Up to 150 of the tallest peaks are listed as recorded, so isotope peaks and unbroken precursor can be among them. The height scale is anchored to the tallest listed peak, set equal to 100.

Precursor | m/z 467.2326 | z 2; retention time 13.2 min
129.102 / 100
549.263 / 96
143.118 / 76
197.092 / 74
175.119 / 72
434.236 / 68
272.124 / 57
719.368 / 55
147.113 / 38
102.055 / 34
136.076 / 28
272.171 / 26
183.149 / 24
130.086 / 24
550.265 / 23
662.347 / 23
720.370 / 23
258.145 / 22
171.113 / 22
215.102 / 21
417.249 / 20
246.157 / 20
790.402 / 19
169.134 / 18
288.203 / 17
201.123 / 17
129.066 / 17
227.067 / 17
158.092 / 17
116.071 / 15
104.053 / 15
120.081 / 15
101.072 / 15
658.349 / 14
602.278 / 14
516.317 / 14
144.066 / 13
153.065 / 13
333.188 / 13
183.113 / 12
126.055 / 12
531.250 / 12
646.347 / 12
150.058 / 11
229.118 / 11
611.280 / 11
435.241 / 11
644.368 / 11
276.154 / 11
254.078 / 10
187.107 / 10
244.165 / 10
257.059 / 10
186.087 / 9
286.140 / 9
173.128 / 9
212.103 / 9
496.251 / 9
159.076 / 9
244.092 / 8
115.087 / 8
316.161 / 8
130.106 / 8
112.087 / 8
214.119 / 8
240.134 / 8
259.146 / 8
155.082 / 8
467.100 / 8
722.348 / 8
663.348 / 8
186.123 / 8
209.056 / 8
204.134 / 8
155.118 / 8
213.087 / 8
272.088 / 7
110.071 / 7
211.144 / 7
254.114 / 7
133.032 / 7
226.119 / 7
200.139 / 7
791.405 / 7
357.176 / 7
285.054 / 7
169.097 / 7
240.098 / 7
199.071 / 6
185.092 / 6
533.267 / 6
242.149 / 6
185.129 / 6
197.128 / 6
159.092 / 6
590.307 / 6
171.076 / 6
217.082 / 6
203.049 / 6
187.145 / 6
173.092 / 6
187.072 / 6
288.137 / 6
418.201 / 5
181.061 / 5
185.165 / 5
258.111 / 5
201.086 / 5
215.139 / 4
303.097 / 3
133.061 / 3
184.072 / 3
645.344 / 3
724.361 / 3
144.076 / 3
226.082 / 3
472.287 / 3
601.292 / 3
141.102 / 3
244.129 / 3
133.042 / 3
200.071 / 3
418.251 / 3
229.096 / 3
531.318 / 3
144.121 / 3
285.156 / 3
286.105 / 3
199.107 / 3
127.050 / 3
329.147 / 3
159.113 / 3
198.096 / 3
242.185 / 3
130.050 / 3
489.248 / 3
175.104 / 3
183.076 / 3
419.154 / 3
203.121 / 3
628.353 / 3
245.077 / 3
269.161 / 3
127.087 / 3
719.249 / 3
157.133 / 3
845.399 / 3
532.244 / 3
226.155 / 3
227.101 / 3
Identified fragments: y5 (549.26), b2-H2O (197.09), y1 (175.12), y4 (434.24), b3 (272.12), y7 (719.37), y5 13C (550.27), y6 (662.35), y7 13C (720.37), b2 (215.10), y2 (246.16), y8 (790.40), y1-NH3 (158.09), a1 (116.07), b1 (144.07), y3 (333.19), y5-H2O (531.25), y4 13C (435.24), a2 (187.11), int GLD (286.14), y3-NH3 (316.16), imm(R-NH3) (112.09), y6 13C (663.35), b3-H2O (254.11), y8 13C (791.41), int AGLD (357.18), int AGL (242.15), a3 (244.13), b2-H2O 13C (198.10)
Ranking:
1. [Acetyl]-TAGLDTSAR - 90%
Molecular formula: C37H64N12O16
Precursor mass error: -6.1 ppm
Protein match: Contactin-2 (CNTN2, Q02246)
Measured neutral mass: 932.451 Da

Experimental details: Sample species: Homo sapiens. Brain homogenized in SDS buffer, ultracentrifuged; pellet solubilized in formic acid; reduced, alkylated, trypsin digested; ERLIC (amine column) fractionation into ~26 fractions; nano C18 LC on Q Exactive, data-dependent HCD top10. Sample details: run type: fraction series; material: post-mortem brain tissue; clinical group: dementia; fraction: ERLIC fraction 11. Digestion of the proteins employed trypsin. Spectra were acquired by HCD fragmentation.